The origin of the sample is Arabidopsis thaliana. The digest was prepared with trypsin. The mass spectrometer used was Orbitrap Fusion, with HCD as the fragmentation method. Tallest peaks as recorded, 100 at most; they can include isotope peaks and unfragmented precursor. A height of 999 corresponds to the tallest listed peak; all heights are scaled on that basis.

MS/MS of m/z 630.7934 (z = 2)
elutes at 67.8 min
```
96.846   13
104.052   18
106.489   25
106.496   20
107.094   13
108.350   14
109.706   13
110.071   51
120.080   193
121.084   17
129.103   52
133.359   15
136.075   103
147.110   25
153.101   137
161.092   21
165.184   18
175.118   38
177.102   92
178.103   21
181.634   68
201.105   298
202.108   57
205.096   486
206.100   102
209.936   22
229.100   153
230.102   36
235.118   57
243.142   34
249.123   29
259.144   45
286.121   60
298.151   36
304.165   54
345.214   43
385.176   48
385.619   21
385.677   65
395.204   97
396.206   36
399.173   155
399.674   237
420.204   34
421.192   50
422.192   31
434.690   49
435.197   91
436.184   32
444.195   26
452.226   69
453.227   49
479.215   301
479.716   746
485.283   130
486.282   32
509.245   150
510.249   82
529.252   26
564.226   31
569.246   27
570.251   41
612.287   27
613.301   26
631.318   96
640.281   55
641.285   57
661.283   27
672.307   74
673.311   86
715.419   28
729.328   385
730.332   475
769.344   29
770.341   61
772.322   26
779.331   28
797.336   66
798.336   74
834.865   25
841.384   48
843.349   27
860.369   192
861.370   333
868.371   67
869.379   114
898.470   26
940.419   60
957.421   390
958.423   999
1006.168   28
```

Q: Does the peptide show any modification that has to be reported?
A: No.

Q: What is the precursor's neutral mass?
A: 1259.572 Da, where the mass equals 2 times (m/z − 1.00728).

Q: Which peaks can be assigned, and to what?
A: y(2) +AA = 161.09, y(3) +H = 298.15, y(4) +P = 395.20, y(5) +G = 452.23, y(6) +G = 509.25, y(7) +Y = 672.31, y(8) +G = 729.33, y(9) +M = 860.37, y(10) +P = 957.42, y(10)^2 = 479.22, b(2) +FG = 205.10, b(3) +V = 304.17, a(2) = 177.10, internal PMG = 286.12, Imm-M = 104.05, Imm-H = 110.07, Imm-F = 120.08, Imm-Y = 136.08, Imm-F iso1 = 121.08, a(2) iso1 = 178.10, b(2) iso1 = 206.10, y(4) iso1 = 396.21, y(6) iso1 = 510.25

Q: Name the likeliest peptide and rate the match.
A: FGVPMGYGGPHAA
Conf.: 0.99

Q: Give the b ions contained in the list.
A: b2 and b3.

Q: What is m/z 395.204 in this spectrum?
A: You are looking at y(4) at m/z 395.204, which corresponds to the last 4 residues (PHAA), charge 1+.